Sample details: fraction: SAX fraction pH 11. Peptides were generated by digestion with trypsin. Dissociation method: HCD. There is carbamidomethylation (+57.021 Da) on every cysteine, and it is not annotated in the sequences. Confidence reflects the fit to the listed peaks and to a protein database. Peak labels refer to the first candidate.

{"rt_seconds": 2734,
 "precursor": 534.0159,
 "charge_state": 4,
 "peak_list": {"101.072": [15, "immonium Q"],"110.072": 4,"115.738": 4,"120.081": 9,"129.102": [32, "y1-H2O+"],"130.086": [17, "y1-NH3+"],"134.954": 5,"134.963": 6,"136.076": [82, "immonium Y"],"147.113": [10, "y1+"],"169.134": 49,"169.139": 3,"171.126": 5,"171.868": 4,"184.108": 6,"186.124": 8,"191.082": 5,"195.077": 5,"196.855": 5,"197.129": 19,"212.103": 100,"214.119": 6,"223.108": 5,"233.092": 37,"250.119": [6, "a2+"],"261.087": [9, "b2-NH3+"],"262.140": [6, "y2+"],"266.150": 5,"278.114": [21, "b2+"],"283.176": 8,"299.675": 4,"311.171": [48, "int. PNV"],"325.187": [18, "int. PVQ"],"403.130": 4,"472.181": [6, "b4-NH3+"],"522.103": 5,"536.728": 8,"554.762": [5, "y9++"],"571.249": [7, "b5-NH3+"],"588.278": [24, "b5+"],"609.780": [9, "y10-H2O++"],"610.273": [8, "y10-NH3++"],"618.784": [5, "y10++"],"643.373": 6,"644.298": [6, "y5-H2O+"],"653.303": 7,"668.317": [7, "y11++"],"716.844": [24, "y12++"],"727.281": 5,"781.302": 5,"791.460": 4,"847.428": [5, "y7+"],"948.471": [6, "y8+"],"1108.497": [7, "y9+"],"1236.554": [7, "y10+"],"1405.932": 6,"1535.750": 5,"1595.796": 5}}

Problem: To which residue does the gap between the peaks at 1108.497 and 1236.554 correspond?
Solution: Gap of 128.057 observed, consistent with residue mass 128.059 for glutamine (Q).

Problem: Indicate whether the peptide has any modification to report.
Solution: Nope.

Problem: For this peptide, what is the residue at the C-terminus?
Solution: The residue is lysine (K).

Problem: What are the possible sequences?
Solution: YNPNVLPVQCTGKRDEDK (99%)

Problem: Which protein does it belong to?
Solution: Sodium/potassium-transporting ATPase subunit beta-1 (Atp1b1, P14094), residues 205 to 222.

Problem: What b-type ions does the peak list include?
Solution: b2 and b5.

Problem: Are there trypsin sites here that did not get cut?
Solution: Yes, 2: after K13 and R14.